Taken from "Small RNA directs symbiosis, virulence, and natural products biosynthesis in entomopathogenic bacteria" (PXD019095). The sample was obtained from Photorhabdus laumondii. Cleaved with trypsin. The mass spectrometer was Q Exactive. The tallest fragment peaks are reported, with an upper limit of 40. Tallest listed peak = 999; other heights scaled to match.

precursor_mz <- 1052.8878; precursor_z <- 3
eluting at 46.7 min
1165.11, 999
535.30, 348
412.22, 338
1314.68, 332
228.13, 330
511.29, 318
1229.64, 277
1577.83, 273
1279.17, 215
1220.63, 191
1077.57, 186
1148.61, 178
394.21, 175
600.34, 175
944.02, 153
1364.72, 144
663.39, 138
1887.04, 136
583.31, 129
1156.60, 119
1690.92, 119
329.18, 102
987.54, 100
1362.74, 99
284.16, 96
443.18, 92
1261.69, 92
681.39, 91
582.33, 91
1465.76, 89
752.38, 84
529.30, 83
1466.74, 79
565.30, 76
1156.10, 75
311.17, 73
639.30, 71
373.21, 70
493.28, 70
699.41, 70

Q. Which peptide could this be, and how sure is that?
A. NITTVAVEPEESPVISQTLAGEEVKPGPHK
Match confidence: confident

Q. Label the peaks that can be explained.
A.
| m/z | ion |
|---|---|
| 1165.11 | y22^2 |
| 535.30 | y5 |
| 412.22 | b4-H2O |
| 1314.68 | y25^2 |
| 228.13 | b2 |
| 511.29 | b5-H2O |
| 1229.64 | y23^2 |
| 1577.83 | y15 |
| 1279.17 | y24^2 |
| 1220.63 | y23-H2O^2 |
| 1077.57 | y10 |
| 1148.61 | y11 |
| 600.34 | b6 |
| 944.02 | y18^2 |
| 663.39 | y6 |
| 1887.04 | y18 |
| 583.31 | b6-NH3 |
| 1156.60 | y22-NH3^2 |
| 1690.92 | y16 |
| 329.18 | b3 |
| 987.54 | y19^2 |
| 1362.74 | y13 |
| 284.16 | int(SPV) |
| 443.18 | int(PEES) |
| 1261.69 | y12 |
| 681.39 | b7-H2O |
| 582.33 | b6-H2O |
| 529.30 | b5 |
| 1466.74 | b14 |
| 1156.10 | y22-H2O^2 |
| 311.17 | b3-H2O |
| 639.30 | int(PEESPV) |
| 373.21 | int(TTVA) |
| 699.41 | b7 |

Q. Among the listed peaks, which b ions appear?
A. b2, b3, b5, b6, b7 and b14.